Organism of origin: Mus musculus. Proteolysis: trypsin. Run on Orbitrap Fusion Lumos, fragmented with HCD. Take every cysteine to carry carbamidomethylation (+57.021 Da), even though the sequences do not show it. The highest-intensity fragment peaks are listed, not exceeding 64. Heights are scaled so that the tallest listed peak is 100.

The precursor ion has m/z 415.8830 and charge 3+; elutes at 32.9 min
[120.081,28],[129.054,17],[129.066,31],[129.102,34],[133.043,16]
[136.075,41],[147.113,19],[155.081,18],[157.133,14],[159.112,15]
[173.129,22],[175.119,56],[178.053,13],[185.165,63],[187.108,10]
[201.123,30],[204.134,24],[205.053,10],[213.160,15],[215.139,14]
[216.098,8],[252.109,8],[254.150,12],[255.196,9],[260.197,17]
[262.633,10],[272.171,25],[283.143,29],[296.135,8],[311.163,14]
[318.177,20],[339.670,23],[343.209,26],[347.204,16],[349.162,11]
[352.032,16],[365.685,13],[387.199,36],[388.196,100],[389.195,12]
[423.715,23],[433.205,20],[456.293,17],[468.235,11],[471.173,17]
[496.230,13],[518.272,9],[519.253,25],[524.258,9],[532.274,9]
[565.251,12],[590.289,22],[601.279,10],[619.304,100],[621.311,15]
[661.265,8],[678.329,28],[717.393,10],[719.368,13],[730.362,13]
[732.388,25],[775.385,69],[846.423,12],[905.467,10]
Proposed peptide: AGASLAPGPHPDR - near certain, 99%
Modified residues: none
Molecular formula: C53H84N18O17
Calculated mass: 1244.6262 Da
Precursor mass error: +0.8 ppm
Bond coverage: 8 of 12
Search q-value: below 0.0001
From protein: MAP7 domain-containing protein 1 (Map7d1, A2AJI0)
Location: 341-353
Precursor neutral mass: 1244.627 Da
Order not fixed by the main ion series: A1-G2, A3-L5, P11-D12
Assignments:
* 129.066 = b2
* 175.119 = y1
* 216.098 = internal GAS
* 262.633 = y4(2+)
* 339.670 = y6(2+)
* 387.199 = y3
* 388.196 = y7(2+)
* 389.195 = internal PGPH
* 423.715 = y8(2+)
* 524.258 = y4
* 621.311 = y5
* 678.329 = y6
* 775.385 = y7
* 846.423 = y8
Probably co-isolated: VLSVDGNK/2 at m/z 416.23, with y1 147.113, b2 213.160, y3 318.177, y4 433.205, y5 532.274, y6 619.304, y7 732.388